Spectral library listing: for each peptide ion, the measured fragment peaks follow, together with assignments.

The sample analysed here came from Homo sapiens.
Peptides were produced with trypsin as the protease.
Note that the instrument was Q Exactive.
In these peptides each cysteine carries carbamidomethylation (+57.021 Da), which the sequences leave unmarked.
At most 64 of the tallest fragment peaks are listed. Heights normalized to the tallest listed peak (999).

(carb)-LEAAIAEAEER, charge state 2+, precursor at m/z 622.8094
mz=120.0810 int=13
mz=129.1023 int=34 <a1>
mz=157.0971 int=66 <b1>
mz=175.1189 int=33 <y1>
mz=201.0875 int=10 <internal-EA>
mz=215.1387 int=12
mz=243.1328 int=22
mz=272.1237 int=15 <internal-EAA>
mz=286.1395 int=221 <b2>
mz=304.1611 int=90 <y2>
mz=314.1713 int=24 <internal-IAE>
mz=329.1802 int=10 <a3>
mz=357.1766 int=377 <b3>
mz=385.2076 int=16 <internal-EAAI>
mz=419.2411 int=35
mz=428.2141 int=209 <b4>
mz=433.2047 int=18 <y3>
mz=504.2409 int=156 <y4>
mz=541.2965 int=48 <b5>
mz=633.2838 int=286 <y5>
mz=704.3205 int=999 <y6>
mz=817.4056 int=993 <y7>
mz=888.4410 int=757 <y8>
mz=959.4811 int=666 <y9>
mz=1088.5186 int=306 <y10>
P(correct): 0.90

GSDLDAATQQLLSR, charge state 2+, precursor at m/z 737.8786
mz=175.1192 int=12 <y1>
mz=201.1231 int=11 <internal-LS>
mz=242.0778 int=41 <b3-18>
mz=260.0881 int=38 <b3>
mz=262.1512 int=26 <y2>
mz=279.1343 int=51
mz=345.1804 int=21 <a4>
mz=373.1727 int=13 <b4>
mz=375.2361 int=32 <y3>
mz=470.1890 int=23 <b5-18>
mz=488.2003 int=19 <b5>
mz=488.3196 int=50 <y4>
mz=616.3799 int=63 <y5>
mz=744.4361 int=166 <y6>
mz=845.4845 int=599 <y7>
mz=898.5115 int=56 <y8-18>
mz=916.5222 int=713 <y8>
mz=987.5599 int=672 <y9>
mz=1084.5740 int=103 <y10-18>
mz=1102.5857 int=999 <y10>
P(correct): 0.99